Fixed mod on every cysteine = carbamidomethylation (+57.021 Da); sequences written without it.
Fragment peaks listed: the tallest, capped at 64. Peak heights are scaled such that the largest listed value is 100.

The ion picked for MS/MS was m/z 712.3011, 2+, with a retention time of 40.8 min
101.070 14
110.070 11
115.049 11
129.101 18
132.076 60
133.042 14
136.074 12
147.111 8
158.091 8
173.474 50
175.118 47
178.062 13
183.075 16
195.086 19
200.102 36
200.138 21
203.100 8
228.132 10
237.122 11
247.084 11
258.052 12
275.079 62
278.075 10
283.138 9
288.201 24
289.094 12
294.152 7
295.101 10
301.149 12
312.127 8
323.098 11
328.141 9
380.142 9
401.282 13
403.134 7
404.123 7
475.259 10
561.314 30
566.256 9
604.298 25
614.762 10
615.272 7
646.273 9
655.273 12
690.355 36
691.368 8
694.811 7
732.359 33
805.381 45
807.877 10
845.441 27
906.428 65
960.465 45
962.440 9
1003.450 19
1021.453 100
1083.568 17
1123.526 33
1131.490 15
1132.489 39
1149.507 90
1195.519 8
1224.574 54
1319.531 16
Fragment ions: [(175.118, "y1"), (288.201, "y2"), (401.282, "y3"), (561.314, "y4"), (690.355, "y5"), (805.381, "y6"), (906.428, "y7"), (1021.453, "y8"), (1149.507, "y9"), (655.273, "y10++"), (275.079, "b2"), (403.134, "b3"), (158.091, "y1-NH3"), (1003.450, "y8-H2O"), (1132.489, "y9-NH3"), (566.256, "y9-H2O++"), (646.273, "y10-H2O++"), (258.052, "b2-NH3"), (247.084, "a2"), (289.094, "CQ internal"), (404.123, "CQD internal"), (101.070, "imm. Q"), (133.042, "imm. C(cam)")]
Candidate: NCQDTDECLIR
How sure: confident, 99%
Chemical formula: C54H90N18O23S2
Matched intensity: 49%
Backbone bonds with an ion: 10 of 10
Protein match: Fibrillin-1 (ROHU_027527, A0A498M6Z5)
Residues: 589-599
Protein's organism: Labeo rohita
Neutral mass: 1422.588 Da
Residues whose order the peaks leave open: none
Another precursor seems to contribute: AQTYDLQESNVR, 2+, precursor 712.34. Ions: b2 200.102, b3 301.149, y4 475.259, y5 604.298, y6 732.359, y7 845.441, y8 960.465, y9 1123.526, y10 1224.574

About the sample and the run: Source species: Labeo rohita. Proteomic comparison of intestine tissue of Labeo rohita (rohu) infected with Aeromonas hydrophila versus PBS-injected controls, sampled 48 hours after challenge. Label-free discovery proteomics on four pooled samples per group, with targeted SRM validation. The sample: material: intestine tissue; treatment: vehicle (PBS injection); time: 48 hours post infection. The protease used was trypsin. How were the spectra acquired? On Orbitrap Fusion, using HCD.